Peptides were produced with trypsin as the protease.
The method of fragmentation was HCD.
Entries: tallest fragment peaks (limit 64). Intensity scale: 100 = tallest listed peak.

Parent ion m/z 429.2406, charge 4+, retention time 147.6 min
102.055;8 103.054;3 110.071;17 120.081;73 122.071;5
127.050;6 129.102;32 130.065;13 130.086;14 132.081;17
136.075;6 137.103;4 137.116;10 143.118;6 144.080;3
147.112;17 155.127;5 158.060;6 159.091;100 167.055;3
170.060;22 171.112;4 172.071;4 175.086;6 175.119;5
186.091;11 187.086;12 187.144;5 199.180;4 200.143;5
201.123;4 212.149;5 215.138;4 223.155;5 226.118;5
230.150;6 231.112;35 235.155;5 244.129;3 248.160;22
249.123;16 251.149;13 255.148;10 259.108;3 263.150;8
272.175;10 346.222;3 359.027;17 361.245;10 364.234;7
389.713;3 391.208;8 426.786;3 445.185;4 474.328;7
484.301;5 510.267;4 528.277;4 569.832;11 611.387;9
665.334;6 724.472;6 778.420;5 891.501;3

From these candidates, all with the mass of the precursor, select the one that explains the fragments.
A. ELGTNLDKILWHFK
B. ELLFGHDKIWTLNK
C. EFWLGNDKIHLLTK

Which one? C, EFWLGNDKIHLLTK.

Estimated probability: 99%
Peak identities: y1 147.112; y2 248.160; y3 361.245; y4 474.328; y5 611.387; y6 724.472; y7++ 426.786; y8++ 484.301; y10++ 569.832; y1-H2O 129.102; y1-NH3 130.086; y2-H2O 230.150; b2-H2O 259.108; b3-H2O 445.185; a1 102.055; a2 249.123; int(LG-CO) 143.118; int(LG) 171.112; int(GN) 172.071; int(LT-CO) 187.144; int(LT) 215.138; int(IH-CO) 223.155; int(DK) 244.129; int(IH) 251.149; int(IHL) 364.234; immonium H 110.071; immonium F 120.081; immonium W 159.091